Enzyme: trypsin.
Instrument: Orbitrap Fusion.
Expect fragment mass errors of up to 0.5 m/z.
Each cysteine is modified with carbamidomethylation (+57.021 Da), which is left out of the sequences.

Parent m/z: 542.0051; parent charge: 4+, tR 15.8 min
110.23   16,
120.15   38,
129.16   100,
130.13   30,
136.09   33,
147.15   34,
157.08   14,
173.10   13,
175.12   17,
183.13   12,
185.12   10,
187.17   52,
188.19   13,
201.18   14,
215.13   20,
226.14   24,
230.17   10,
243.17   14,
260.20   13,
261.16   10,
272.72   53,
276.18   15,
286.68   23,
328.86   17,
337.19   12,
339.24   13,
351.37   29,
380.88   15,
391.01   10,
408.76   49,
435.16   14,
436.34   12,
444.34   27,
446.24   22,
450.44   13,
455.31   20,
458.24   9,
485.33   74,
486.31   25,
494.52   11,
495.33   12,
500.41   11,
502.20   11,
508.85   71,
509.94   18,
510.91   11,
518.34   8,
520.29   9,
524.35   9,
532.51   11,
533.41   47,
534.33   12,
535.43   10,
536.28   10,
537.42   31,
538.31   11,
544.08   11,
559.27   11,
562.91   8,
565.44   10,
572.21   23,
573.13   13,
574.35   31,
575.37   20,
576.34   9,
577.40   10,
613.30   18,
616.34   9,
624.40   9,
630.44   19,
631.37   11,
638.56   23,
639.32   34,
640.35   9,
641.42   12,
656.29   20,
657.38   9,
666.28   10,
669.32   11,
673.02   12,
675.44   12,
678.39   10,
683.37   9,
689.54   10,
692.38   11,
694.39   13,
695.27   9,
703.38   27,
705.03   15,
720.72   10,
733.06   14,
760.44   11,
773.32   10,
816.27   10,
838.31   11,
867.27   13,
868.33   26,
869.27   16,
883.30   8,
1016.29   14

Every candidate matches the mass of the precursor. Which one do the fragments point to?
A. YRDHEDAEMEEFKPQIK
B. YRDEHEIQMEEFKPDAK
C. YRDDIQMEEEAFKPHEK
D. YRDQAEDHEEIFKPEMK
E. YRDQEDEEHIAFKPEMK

Answer: A
The number of matched b and y ions is 30 for A, 15 for B, 9 for C, 11 for D and 9 for E.

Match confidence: almost certain
Annotated peaks: {"129.16": "y1-H2O", "485.33": "y4", "508.85": "b8^2", "408.76": "b6^2", "120.15": "immonium F", "147.15": "y1", "136.09": "immonium Y", "537.42": "precursor-H2O^4", "574.35": "b9^2", "351.37": "b5^2", "444.34": "b7^2", "703.38": "b11^2", "486.31": "y4 iso1", "572.21": "b4", "613.30": "y5", "110.23": "immonium H", "1016.29": "b8", "733.06": "y12^2", "435.16": "b3", "260.20": "y2", "675.44": "y11^2", "760.44": "y6", "816.27": "b6"}